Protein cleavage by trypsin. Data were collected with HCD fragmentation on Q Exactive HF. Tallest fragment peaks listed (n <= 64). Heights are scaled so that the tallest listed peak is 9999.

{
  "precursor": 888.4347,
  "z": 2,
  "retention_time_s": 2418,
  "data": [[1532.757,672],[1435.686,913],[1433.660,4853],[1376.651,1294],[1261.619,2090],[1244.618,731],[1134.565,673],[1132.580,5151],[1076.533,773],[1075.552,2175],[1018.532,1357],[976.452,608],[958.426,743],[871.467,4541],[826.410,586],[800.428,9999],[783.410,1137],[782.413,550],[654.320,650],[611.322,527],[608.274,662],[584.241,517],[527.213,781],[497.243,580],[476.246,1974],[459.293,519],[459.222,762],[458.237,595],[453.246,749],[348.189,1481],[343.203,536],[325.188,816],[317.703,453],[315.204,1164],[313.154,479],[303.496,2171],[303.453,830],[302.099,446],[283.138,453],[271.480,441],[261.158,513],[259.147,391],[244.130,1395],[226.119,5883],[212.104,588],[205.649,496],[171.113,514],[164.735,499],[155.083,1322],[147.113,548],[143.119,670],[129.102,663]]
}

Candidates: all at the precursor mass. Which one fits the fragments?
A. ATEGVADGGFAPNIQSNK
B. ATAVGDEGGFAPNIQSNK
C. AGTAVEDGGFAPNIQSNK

Selected: B, ATAVGDEGGFAPNIQSNK. Matching the b and y ions to the spectrum gives 10 for A, 16 for B and 11 for C.

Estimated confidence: 0.99
Fragment annotation: 129.10 y1-18 | 143.12 int. AV-28 | 147.11 y1 | 155.08 b2-18 | 171.11 int. AV | 212.10 int. PN | 226.12 b3-18 | 244.13 b3 | 261.16 y2 | 302.10 int. GDE | 315.20 a4 | 325.19 b4-18 | 343.20 b4 | 348.19 y3 | 453.25 int. PNIQ | 458.24 y4-18 | 459.22 y4-17 | 476.25 y4 | 497.24 b6-18 | 654.32 int. PNIQSN | 782.41 y7-18 | 783.41 y7-17 | 800.43 y7 | 871.47 y8 | 958.43 b11-18 | 976.45 b11 | 1018.53 y9 | 1075.55 y10 | 1132.58 y11 | 1261.62 y12 | 1376.65 y13 | 1433.66 y14 | 1532.76 y15